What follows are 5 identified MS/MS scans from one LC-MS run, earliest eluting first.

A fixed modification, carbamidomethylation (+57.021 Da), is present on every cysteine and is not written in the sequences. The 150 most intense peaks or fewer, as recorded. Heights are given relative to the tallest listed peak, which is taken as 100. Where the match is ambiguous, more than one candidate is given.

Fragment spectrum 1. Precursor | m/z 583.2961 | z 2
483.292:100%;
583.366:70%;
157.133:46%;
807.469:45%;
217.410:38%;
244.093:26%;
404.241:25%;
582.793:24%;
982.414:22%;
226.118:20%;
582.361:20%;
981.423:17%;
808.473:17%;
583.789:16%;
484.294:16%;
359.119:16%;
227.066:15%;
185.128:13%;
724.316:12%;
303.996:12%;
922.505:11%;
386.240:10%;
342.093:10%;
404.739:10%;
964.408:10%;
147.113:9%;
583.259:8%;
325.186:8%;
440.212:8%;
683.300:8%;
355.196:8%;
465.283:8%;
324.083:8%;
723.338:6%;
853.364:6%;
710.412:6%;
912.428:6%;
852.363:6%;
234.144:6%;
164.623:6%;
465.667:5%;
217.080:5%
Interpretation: DQDPQVPPAAK
Conf.: 99%
Could also be: none
Fragment annotation:
m/z 147.11: y1
m/z 386.24: y4
m/z 483.29: y5
m/z 710.41: y7
m/z 807.47: y8
m/z 404.24: y8^2
m/z 922.51: y9
m/z 244.09: b2
m/z 359.12: b3
m/z 683.30: b6
m/z 227.07: b2-NH3
m/z 342.09: b3-NH3
m/z 226.12: internal PQ
m/z 325.19: internal PQV
m/z 440.21: internal DPQV
m/z 404.74: y8^2 iso1
m/z 484.29: y5 iso1
m/z 808.47: y8 iso1

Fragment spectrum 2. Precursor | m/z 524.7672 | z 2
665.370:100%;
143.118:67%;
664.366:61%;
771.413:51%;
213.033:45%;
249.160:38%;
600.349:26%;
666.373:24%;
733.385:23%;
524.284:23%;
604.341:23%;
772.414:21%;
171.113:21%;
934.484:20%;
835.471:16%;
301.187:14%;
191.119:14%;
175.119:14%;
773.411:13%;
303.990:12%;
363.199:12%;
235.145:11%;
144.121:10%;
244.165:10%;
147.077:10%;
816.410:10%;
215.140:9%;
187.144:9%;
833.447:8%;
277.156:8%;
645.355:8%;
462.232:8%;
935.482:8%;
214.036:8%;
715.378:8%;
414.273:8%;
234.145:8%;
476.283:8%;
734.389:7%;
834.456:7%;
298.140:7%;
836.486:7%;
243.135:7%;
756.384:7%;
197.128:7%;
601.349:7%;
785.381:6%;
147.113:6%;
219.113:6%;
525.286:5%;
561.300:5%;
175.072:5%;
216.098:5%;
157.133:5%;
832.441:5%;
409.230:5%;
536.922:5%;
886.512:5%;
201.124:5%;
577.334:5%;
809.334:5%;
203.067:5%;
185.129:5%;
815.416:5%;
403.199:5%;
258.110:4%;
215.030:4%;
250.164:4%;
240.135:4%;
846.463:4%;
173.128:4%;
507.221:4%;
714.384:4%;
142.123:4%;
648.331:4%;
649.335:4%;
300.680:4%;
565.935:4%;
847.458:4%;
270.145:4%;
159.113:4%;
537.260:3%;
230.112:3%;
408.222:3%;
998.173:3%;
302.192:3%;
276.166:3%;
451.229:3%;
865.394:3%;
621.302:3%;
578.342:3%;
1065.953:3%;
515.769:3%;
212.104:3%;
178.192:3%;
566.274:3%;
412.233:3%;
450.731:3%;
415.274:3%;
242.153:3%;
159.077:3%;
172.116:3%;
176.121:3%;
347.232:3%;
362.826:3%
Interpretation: DSLEQISTR
Conf.: 90%
Could also be: none
Fragment annotation:
m/z 175.12: y1
m/z 276.17: y2
m/z 363.20: y3
m/z 476.28: y4
m/z 604.34: y5
m/z 733.39: y6
m/z 846.46: y7
m/z 203.07: b2
m/z 715.38: y6-H2O
m/z 298.14: b3-H2O
m/z 175.07: a2
m/z 176.12: y1 iso1
m/z 734.39: y6 iso1

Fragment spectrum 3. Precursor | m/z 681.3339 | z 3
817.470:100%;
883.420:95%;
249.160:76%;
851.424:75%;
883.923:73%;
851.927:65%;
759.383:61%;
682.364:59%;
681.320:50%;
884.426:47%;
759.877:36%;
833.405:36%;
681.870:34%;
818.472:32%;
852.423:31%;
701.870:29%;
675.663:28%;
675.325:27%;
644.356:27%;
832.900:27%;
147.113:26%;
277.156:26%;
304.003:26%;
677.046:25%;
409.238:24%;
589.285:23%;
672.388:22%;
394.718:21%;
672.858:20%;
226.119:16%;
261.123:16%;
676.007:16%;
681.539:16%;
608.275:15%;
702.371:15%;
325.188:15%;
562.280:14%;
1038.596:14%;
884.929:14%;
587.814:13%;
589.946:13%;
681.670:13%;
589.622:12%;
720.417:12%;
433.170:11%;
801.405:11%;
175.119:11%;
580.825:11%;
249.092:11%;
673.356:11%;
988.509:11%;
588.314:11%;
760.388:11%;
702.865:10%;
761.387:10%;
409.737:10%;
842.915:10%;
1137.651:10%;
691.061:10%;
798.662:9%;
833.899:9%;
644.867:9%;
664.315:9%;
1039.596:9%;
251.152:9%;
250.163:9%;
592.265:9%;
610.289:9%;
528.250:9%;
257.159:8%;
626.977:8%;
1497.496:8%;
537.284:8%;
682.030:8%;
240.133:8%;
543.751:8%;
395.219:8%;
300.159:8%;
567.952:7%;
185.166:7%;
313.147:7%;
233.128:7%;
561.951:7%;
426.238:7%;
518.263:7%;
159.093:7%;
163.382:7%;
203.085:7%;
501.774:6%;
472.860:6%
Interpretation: YLTM[Oxidation]DDLTTAVEENRVR
Conf.: 99%
Could also be: none
Fragment annotation:
m/z 175.12: y1
m/z 587.81: y10^2
m/z 644.36: y11^2
m/z 701.87: y12^2
m/z 759.38: y13^2
m/z 832.90: y14^2
m/z 883.42: y15^2
m/z 589.29: y15^3
m/z 626.98: y16^3
m/z 277.16: b2
m/z 257.16: y2-NH3
m/z 851.42: y15-CH4SO^2
m/z 249.16: a2
m/z 675.33: prec-H2O^3
m/z 250.16: a2 iso1
m/z 588.31: y10^2 iso1
m/z 589.62: y15^3 iso1
m/z 675.66: prec-H2O^3 iso1
m/z 702.37: y12^2 iso1
m/z 833.41: y14^2 iso1
m/z 833.90: y14^2 iso2
m/z 851.93: y15-CH4SO^2 iso1
m/z 852.42: y15-CH4SO^2 iso2
m/z 883.92: y15^2 iso1
m/z 884.43: y15^2 iso2
m/z 884.93: y15^2 iso3

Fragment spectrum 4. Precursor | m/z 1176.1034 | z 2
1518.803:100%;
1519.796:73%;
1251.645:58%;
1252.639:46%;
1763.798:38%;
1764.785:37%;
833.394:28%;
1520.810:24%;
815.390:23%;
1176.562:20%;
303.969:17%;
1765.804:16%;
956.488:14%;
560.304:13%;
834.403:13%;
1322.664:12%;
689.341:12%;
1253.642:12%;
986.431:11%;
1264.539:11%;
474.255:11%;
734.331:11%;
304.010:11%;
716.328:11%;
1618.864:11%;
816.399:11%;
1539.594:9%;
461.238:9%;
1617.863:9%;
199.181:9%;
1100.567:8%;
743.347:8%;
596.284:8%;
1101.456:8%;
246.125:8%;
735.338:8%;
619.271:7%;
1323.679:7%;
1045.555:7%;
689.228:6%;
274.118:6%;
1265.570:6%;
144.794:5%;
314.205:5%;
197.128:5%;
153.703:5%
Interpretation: GSEPVTYVPVAPPTPAWQPETK
Conf.: 90%
Could also be: none
Fragment annotation:
m/z 474.26: y4
m/z 956.49: y8
m/z 1251.65: y11
m/z 1322.66: y12
m/z 1518.80: y14
m/z 1617.86: y15
m/z 734.33: b7
m/z 833.39: b8
m/z 1100.57: b11
m/z 716.33: b7-H2O
m/z 815.39: b8-H2O
m/z 197.13: internal PV
m/z 461.24: internal PVTY
m/z 560.30: internal PVTYV
m/z 735.34: b7 iso1
m/z 816.40: b8-H2O iso1
m/z 834.40: b8 iso1
m/z 1252.64: y11 iso1
m/z 1253.64: y11 iso2
m/z 1323.68: y12 iso1
m/z 1519.80: y14 iso1
m/z 1520.81: y14 iso2
m/z 1618.86: y15 iso1

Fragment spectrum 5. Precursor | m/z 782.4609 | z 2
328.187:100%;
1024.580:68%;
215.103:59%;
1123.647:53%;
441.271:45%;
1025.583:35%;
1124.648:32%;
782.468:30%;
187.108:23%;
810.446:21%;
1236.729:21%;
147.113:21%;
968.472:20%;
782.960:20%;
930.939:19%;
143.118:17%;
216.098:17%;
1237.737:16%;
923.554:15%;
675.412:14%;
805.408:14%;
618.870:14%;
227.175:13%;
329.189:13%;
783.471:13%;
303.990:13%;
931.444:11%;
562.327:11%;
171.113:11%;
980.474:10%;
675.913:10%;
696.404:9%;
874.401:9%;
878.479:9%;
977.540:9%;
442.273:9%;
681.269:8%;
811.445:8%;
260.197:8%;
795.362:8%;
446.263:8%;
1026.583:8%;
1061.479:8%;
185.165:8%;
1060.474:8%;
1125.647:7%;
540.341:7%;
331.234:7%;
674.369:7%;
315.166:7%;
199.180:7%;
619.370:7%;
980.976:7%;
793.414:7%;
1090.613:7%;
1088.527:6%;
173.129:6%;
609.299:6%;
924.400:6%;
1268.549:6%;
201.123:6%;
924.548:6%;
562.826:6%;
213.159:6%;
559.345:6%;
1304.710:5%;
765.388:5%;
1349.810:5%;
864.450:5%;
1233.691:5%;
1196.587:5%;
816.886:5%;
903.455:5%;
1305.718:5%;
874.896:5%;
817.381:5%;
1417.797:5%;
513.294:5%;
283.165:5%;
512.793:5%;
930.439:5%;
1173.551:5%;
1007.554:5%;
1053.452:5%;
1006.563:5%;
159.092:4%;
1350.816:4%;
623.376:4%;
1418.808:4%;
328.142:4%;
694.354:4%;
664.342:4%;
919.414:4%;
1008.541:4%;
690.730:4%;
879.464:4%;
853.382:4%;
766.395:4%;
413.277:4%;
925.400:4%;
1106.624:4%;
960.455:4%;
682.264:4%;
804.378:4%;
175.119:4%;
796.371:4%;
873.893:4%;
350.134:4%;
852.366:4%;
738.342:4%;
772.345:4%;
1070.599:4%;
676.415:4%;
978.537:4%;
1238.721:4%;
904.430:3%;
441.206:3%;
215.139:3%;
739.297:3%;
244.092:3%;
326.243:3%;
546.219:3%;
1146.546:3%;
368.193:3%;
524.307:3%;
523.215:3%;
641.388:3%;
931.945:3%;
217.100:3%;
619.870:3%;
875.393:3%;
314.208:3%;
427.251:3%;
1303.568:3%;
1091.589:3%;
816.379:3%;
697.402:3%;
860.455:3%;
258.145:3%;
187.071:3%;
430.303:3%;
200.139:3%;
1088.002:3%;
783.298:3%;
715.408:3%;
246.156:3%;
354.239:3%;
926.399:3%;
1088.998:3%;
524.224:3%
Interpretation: DVLLVTLNHLDAIK
Conf.: 99%
Could also be: none
Fragment annotation:
m/z 147.11: y1
m/z 260.20: y2
m/z 331.23: y3
m/z 446.26: y4
m/z 559.35: y5
m/z 696.40: y6
m/z 810.45: y7
m/z 1024.58: y9
m/z 512.79: y9^2
m/z 1123.65: y10
m/z 562.33: y10^2
m/z 1236.73: y11
m/z 618.87: y11^2
m/z 1349.81: y12
m/z 675.41: y12^2
m/z 215.10: b2
m/z 328.19: b3
m/z 441.27: b4
m/z 540.34: b5
m/z 641.39: b6
m/z 1233.69: b11
m/z 1304.71: b12
m/z 1417.80: b13
m/z 314.21: y3-NH3
m/z 793.41: y7-NH3
m/z 1006.56: y9-H2O
m/z 1007.55: y9-NH3
m/z 1106.62: y10-NH3
m/z 623.38: b6-H2O
m/z 187.11: a2
m/z 413.28: a4
m/z 173.13: internal VT-CO
m/z 185.17: internal VL-CO
m/z 187.07: internal DA
m/z 199.18: internal LL-CO
m/z 201.12: internal VT
m/z 213.16: internal VL
m/z 215.14: internal TL
m/z 227.18: internal LL
m/z 326.24: internal VLL
m/z 329.19: b3 iso1
m/z 442.27: b4 iso1
m/z 513.29: y9^2 iso1
m/z 562.83: y10^2 iso1
m/z 619.37: y11^2 iso1
m/z 619.87: y11^2 iso2
m/z 675.91: y12^2 iso1
m/z 676.42: y12^2 iso2
m/z 697.40: y6 iso1
m/z 811.45: y7 iso1
m/z 1025.58: y9 iso1
m/z 1026.58: y9 iso2
m/z 1124.65: y10 iso1
m/z 1125.65: y10 iso2
m/z 1237.74: y11 iso1
m/z 1305.72: b12 iso1
m/z 1350.82: y12 iso1
m/z 1418.81: b13 iso1

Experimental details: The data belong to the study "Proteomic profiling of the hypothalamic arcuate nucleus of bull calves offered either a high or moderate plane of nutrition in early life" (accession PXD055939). Organism: Bos taurus. Conditions of this sample: material: hypothalamic arcuate nucleus. Protease for the digest: trypsin. Spectra were acquired by HCD fragmentation; the instrument was Q Exactive HF.